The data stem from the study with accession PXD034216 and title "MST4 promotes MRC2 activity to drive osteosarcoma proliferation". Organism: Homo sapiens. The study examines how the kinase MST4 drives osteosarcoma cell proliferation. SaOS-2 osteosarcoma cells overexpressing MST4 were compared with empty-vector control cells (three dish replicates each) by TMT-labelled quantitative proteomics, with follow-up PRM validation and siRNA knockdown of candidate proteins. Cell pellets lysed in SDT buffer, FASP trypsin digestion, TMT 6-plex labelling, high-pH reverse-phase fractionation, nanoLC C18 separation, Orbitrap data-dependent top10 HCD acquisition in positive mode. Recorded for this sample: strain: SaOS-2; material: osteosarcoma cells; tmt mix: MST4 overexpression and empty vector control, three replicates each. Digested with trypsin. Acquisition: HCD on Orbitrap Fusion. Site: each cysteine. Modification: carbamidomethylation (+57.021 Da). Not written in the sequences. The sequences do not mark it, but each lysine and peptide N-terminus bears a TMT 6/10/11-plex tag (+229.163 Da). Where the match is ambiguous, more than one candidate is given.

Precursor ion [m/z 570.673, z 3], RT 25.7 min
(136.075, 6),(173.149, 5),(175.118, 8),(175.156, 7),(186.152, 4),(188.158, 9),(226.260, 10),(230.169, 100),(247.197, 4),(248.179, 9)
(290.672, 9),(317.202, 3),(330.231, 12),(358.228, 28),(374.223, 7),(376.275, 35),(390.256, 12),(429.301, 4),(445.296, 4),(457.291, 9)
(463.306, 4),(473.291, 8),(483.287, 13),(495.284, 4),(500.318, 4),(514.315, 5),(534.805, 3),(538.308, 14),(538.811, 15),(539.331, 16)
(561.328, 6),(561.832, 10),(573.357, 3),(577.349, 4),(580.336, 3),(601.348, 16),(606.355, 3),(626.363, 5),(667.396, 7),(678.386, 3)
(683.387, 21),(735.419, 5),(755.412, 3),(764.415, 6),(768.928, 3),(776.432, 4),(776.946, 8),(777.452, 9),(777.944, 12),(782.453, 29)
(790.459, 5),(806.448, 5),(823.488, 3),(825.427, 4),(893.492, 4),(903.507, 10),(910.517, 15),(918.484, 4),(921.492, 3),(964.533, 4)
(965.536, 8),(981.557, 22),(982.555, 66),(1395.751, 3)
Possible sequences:
1) NRPPLPAGTNSK	0.90
Chemical formula: C69[13C]8H130N20[15N]2O21
Calculated monoisotopic mass: 1708.9990 Da
Backbone bonds with an ion: 7 of 11
From protein: Lamina-associated polypeptide 2, isoform alpha (TMPO, P42166)
Neutral mass: 1708.997 Da
Peak assignments: 230.169 -> cleaved tag, 290.672 -> b3-NH3^2, 376.275 -> y1, 445.296 -> y2-H2O, 463.306 -> y2, 483.287 -> b2-NH3, 500.318 -> b2, 577.349 -> y3, 580.336 -> b3-NH3, 735.419 -> y5, 806.448 -> y6, 903.507 -> y7